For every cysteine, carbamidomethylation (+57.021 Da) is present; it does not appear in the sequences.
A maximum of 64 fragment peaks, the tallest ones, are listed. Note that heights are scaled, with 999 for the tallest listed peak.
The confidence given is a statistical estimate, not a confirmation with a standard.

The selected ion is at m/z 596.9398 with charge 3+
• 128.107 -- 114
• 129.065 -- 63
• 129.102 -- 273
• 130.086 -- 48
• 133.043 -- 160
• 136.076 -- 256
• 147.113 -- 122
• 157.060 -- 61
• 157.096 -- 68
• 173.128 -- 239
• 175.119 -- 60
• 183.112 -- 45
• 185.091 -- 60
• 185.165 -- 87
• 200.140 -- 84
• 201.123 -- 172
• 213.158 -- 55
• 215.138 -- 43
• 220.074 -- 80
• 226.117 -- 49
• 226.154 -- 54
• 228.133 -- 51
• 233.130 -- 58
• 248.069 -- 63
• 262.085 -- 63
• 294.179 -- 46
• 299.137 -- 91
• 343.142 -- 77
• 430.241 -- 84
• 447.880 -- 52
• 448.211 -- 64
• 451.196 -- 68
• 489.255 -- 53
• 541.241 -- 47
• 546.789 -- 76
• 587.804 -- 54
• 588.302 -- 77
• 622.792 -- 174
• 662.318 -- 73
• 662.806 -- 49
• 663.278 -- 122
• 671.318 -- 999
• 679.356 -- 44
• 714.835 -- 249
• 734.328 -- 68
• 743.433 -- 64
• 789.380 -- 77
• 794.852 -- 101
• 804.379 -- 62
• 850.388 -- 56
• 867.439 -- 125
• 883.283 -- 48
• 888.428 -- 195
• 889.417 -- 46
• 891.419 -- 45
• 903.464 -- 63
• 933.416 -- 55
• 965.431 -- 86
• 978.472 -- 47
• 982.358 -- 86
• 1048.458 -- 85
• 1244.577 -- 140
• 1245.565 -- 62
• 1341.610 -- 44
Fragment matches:
y1-H2O: 129.10
y1-NH3: 130.09
imm. C(cam): 133.04
y1: 147.11
int(SP-CO): 157.10
a2: 173.13
b2-H2O: 183.11
int(SP): 185.09
b2: 201.12
int(CS-CO): 220.07
int(PK): 226.15
int(CS): 248.07
int(TC): 262.09
b3-H2O: 343.14
y4: 451.20
y11^2+: 622.79
y12-H2O^2+: 662.32
y12-NH3^2+: 662.81
y6: 663.28
y12^2+: 671.32
int(PPVCPK): 679.36
y13^2+: 714.84
y14^2+: 794.85
y8: 888.43
y9: 1048.46
y11: 1244.58
Best hit: VTCSPPVCPKPDCSGK
Reliability: secure
Precursor error: -1.6 ppm | Cleavages seen: 9 of 15 | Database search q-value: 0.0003 | Neutral mass: 1787.798 Da

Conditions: The peptides come from proteins digested with trypsin. The fragmentation method was HCD.